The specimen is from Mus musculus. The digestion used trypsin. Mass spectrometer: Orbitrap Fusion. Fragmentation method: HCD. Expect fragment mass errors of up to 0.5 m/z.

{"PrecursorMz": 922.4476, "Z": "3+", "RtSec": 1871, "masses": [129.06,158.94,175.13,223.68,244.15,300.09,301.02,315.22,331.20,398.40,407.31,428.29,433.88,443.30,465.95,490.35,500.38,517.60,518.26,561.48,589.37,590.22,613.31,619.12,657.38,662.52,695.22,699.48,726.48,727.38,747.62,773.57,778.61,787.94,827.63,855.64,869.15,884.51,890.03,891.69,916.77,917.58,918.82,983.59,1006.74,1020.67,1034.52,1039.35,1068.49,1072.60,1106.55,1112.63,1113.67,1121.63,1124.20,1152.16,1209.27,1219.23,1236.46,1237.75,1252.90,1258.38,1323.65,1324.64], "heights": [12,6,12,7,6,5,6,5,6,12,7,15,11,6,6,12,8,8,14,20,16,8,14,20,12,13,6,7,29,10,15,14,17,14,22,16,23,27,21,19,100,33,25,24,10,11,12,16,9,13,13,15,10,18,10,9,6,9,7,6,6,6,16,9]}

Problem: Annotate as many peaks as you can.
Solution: {"175.13": "y(1)+", "490.35": "y(4)+", "1034.52": "y(9)+", "1121.63": "y(10)+", "561.48": "y(10)++", "1236.46": "y(11)+", "1323.65": "y(12)+", "662.52": "y(12)++", "827.63": "y(15)++", "1020.67": "y(19)++", "315.22": "b(3)+", "443.30": "b(4)+", "500.38": "b(5)+", "613.31": "b(6)+", "726.48": "b(7)+", "407.31": "b(8)++", "884.51": "b(9)+", "983.59": "b(10)+", "1112.63": "b(11)+", "657.38": "b(13)++", "1252.90": "b(24)++", "244.15": "y(2)-H2O+", "129.06": "a(1)+", "916.77": "precursor-H2O+++", "727.38": "b(7)+ isotope", "1113.67": "b(11)+ isotope", "1324.64": "y(12)+ isotope"}

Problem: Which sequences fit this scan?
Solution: RASQGLISAVENSESDSSEAKEEVSR (high, 99%)

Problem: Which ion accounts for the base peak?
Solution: Ion: precursor-H2O+++. m/z: 916.77. Corresponds to the whole peptide after loss of water.

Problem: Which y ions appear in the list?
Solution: y1, y4, y9, y10, y11, y12, y15 and y19.